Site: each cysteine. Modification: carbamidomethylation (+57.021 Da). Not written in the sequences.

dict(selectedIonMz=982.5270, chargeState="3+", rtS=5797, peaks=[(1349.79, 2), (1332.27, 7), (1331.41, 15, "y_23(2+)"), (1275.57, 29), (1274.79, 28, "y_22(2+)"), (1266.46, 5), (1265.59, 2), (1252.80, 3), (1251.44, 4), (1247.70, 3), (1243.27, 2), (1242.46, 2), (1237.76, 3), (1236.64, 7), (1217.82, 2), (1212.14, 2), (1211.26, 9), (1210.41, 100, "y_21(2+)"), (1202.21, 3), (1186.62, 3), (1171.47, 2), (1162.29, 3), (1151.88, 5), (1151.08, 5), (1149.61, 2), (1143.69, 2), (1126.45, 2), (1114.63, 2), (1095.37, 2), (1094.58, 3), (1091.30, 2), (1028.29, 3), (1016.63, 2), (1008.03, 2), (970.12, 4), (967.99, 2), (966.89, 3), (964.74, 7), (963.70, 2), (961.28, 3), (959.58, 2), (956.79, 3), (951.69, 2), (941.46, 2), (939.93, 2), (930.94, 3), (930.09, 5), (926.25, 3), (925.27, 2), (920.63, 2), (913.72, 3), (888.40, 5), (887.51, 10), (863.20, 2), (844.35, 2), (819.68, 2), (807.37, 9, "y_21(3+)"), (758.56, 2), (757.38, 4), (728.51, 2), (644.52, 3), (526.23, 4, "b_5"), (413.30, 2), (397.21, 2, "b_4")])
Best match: GLLIEPAANSYLLAERDLYLENPEIK with an M+1 precursor (prob. 0.60) or GLLIEPAANSYLLAERDLYLEN(deam)PEIK (prob. 0.20) or anything else (prob. 0.20)
Deamidation and a 13C precursor both add about 1 Da.
Precursor neutral mass: 2944.559 Da (M+1 peak)

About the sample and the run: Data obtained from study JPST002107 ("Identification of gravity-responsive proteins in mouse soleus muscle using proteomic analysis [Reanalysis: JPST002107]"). Organism: Mus musculus. Soleus muscle proteins, apparently split into soluble and insoluble fractions, tryptic digestion, LC-MS/MS data-dependent acquisition on LTQ Orbitrap Elite; Mascot search against UniProt, 1% FDR; label-free quantification in Progenesis. Protease used: trypsin. The instrument in this experiment was LTQ Orbitrap Elite; ions were fragmented by CID. Fragment tolerance: 0.5 m/z.